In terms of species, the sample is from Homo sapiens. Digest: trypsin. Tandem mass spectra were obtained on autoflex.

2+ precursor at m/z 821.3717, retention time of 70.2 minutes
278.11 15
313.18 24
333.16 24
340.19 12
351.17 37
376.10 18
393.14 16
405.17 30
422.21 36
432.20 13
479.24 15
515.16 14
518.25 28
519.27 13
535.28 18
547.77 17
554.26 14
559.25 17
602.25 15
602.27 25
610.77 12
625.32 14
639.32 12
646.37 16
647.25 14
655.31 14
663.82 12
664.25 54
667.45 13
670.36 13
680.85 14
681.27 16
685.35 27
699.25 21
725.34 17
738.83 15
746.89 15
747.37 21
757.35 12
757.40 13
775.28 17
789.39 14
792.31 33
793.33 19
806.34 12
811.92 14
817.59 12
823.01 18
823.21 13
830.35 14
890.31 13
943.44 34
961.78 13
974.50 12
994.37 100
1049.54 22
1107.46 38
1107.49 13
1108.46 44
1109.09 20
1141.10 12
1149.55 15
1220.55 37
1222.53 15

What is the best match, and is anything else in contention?
NYDGDVQSDILAQGF
Estimated probability: 99%
Other candidates: none

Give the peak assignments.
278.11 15 b2+
313.18 24 ?
333.16 24 y3-H2O+
340.19 12 ?
351.17 37 y3+
376.10 18 ?
393.14 16 b3+
405.17 30 y4-NH3+
422.21 36 y4+
432.20 13 ?
479.24 15 ?
515.16 14 ?
518.25 28 y5-NH3+
519.27 13 ?
535.28 18 y5+
547.77 17 ?
554.26 14 ?
559.25 17 ?
602.25 15 ?
602.27 25 ?
610.77 12 ?
625.32 14 ?
639.32 12 ?
646.37 16 ?
647.25 14 ?
655.31 14 ?
663.82 12 ?
664.25 54 b6+
667.45 13 ?
670.36 13 ?
680.85 14 ?
681.27 16 ?
685.35 27 ?
699.25 21 ?
725.34 17 ?
738.83 15 ?
746.89 15 ?
747.37 21 ?
757.35 12 ?
757.40 13 ?
775.28 17 b7-NH3+
789.39 14 ?
792.31 33 b7+
793.33 19 ?
806.34 12 ?
811.92 14 ?
817.59 12 ?
823.01 18 ?
823.21 13 ?
830.35 14 ?
890.31 13 ?
943.44 34 ?
961.78 13 ?
974.50 12 ?
994.37 100 b9+
1049.54 22 ?
1107.46 38 b10+
1107.49 13 ?
1108.46 44 b10+ M+1
1109.09 20 ?
1141.10 12 ?
1149.55 15 ?
1220.55 37 b11+
1222.53 15 ?

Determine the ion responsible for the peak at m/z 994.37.
Peak m/z 994.37 -> b9+: the first 9 residues (NYDGDVQSD), charge 1+.